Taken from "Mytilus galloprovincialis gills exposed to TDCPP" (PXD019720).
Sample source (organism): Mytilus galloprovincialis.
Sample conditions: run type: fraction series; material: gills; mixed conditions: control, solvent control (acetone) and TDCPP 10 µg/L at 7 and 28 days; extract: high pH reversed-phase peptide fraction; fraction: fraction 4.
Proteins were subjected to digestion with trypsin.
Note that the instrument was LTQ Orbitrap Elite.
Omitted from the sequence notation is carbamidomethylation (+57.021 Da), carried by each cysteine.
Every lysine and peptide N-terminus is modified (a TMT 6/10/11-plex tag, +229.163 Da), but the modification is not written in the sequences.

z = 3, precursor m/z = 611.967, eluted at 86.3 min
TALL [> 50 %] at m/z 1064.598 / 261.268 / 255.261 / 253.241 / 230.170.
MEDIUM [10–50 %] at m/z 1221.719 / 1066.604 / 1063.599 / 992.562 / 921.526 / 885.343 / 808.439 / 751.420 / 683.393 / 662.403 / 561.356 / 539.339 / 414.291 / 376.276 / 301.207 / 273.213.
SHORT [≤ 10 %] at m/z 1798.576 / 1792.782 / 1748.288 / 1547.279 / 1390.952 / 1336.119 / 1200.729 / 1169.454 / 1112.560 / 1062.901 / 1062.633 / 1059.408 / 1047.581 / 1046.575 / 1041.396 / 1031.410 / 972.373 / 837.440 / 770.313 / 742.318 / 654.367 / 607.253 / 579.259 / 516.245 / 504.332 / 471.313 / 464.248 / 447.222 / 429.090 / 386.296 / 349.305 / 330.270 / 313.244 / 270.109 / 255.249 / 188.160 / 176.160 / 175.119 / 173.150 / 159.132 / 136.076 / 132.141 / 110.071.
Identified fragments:
m/z 376.276: y1
m/z 504.332: y3
m/z 561.356: y4
m/z 662.403: y5
m/z 447.222: b2
m/z 607.253: b3
m/z 770.313: b4
m/z 885.343: b5
m/z 972.373: b6
m/z 1059.408: b7
m/z 1046.575: y9-H2O
m/z 1041.396: b7-H2O
m/z 579.259: a3
m/z 742.318: a4
m/z 1031.410: a7
m/z 136.076: immonium Y
m/z 230.170: tag ion
Suggested sequence: GCCYDSSITGGAK (firm)
Modifications: only the fixed ones
Elemental formula: C70[13C]8H126N18[15N]2O26S2
Monoisotopic mass: 1832.8803 Da
Explained intensity: 19%
Bond coverage: 10 of 12
From protein: P-type domain-containing protein (MGAL_10B015220, A0A8B6D9K2)
Location: 46-58
Protein's organism: Mytilus galloprovincialis
Measured neutral mass: 1832.879 Da
Probable second peptide in the scan: AIGPDYK (2+), giving b2 414.291, b3 471.313, y2 539.339, y3 654.367, b5 683.393, y4 751.420, y5 808.439, y6 921.526